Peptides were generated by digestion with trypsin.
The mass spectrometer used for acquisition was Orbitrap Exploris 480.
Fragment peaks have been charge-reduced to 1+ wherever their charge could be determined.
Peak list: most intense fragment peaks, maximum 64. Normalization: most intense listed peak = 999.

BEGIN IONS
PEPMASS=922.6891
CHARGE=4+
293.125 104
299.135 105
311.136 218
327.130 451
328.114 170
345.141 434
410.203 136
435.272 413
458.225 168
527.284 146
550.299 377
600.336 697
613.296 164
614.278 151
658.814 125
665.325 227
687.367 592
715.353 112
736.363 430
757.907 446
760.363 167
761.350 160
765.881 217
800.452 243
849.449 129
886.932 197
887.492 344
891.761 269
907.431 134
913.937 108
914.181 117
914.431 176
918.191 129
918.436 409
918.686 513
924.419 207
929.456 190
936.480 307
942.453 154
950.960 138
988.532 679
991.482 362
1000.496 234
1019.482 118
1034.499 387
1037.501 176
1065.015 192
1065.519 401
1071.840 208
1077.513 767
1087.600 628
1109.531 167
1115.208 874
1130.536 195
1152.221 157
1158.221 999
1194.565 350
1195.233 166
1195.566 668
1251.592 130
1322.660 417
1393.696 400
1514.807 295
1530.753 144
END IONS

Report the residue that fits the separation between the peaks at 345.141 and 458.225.
Observed 113.084, residue mass 113.084, matched to leucine or isoleucine (L/I).

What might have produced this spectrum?
NTELEEWLRQEMEVQNQHAKEESLADDLFR
Probability: 0.99
Runners-up: none in contention

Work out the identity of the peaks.
1158.221 is y28(3+), 1115.208 is y27(3+), 1077.513 is y26(3+), 918.686 is parent-NH3(4+) M+1, 327.130 is b3-H2O, 345.141 is b3, 736.363 is y6, 1322.660 is y11, 435.272 is y3, 918.436 is parent-NH3(4+), 1065.519 is y9, 1393.696 is y12, 1034.499 is y25(3+), 550.299 is y4, 991.482 is y24(3+), 1194.565 is y10, 936.480 is y8, 891.761 is y22(3+), 1000.496 is y17(2+), 665.325 is y5, 765.881 is y13(2+), 886.932 is y15(2+), 1130.536 is y19(2+), 1065.015 is y18(2+), 929.456 is y23(3+), 328.114 is b3-NH3, 458.225 is b4, 942.453 is y16-NH3(2+), 1530.753 is y13, 950.960 is y16(2+), 849.449 is y7, 918.191 is parent-H2O(4+)